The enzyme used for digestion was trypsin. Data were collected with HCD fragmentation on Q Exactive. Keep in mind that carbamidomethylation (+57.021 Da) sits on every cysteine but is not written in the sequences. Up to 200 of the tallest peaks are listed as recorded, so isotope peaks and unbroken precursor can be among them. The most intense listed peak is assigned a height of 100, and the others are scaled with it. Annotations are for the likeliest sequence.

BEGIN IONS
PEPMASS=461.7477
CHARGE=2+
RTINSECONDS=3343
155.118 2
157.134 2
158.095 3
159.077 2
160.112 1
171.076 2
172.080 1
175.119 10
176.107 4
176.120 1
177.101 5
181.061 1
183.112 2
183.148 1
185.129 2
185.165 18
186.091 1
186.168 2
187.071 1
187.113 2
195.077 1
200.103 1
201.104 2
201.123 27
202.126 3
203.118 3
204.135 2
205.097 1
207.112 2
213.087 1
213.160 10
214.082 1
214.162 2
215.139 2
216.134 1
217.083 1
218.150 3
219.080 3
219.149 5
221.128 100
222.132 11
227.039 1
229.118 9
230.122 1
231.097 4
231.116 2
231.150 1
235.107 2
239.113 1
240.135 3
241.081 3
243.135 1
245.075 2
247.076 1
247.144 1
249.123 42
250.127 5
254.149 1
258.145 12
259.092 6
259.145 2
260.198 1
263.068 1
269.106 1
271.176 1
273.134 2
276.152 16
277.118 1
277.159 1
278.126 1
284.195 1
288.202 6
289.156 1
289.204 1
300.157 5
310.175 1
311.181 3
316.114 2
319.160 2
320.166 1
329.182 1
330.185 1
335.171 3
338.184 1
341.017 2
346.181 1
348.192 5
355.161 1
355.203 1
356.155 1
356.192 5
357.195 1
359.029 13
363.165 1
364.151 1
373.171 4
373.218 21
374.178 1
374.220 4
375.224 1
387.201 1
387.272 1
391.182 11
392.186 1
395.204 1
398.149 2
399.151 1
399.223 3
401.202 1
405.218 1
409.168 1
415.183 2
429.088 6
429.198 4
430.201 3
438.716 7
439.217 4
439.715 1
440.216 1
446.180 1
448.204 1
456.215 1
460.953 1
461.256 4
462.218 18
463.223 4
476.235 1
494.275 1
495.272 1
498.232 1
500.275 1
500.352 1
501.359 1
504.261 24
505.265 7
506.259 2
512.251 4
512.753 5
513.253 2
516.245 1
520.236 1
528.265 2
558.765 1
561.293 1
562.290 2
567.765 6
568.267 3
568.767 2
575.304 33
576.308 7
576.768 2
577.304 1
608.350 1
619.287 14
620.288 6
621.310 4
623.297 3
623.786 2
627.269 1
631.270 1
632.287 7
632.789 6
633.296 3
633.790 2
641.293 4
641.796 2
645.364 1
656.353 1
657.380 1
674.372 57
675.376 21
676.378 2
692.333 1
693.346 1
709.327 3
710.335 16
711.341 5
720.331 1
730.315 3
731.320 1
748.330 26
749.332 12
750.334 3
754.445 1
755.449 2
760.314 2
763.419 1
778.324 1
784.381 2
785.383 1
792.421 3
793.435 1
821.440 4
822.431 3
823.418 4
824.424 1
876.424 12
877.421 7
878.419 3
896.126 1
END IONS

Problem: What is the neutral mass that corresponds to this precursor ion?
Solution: 921.481 Da, where the mass equals 2 times (m/z − 1.00728).

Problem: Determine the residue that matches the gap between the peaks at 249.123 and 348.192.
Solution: That is a gap of 99.069, so it matches valine (V) (residue mass 99.068).

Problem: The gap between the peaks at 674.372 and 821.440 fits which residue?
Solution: They sit 147.068 apart, and that matches phenylalanine (F) (residue mass 147.068).

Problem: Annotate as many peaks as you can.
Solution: 276.152 (y2 +EK), 391.182 (y3 +D), 575.304 (y5 +LA), 674.372 (y6 +V), 821.440 (y7 +F), 249.123 (b2 +TF), 348.192 (b3 +V), 258.145 (y2-H2O), 373.171 (y3-H2O), 231.116 (b2-H2O), 330.185 (b3-H2O), 221.128 (a2), 157.134 (internal LA-CO), 159.077 (internal AD-CO), 185.129 (internal LA), 185.165 (internal VL-CO), 187.071 (internal AD), 213.160 (internal VL), 217.083 (internal DE-CO), 219.149 (internal FV-CO), 245.075 (internal DE), 247.144 (internal FV), 284.195 (internal VLA), 300.157 (internal LAD), 316.114 (internal ADE), 399.223 (internal VLAD), 429.198 (internal LADE), 186.168 (internal VL-CO M+1), 214.162 (internal VL M+1), 222.132 (a2 M+1), 250.127 (b2 M+1), 259.145 (y2-H2O M+1), 374.178 (y3-H2O M+1), 392.186 (y3 M+1), 576.308 (y5 M+1), 675.376 (y6 M+1), 676.378 (y6 M+2)

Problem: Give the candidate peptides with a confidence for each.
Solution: TFVLADEK (98%)
Likely interfering peptide: VEEFKEDMPTR [z=3] - 175.119 (y1), 229.118 (b2), 373.218 (y3), 504.261 (y4), 619.287 (y5), 748.330 (y6), 876.424 (y7)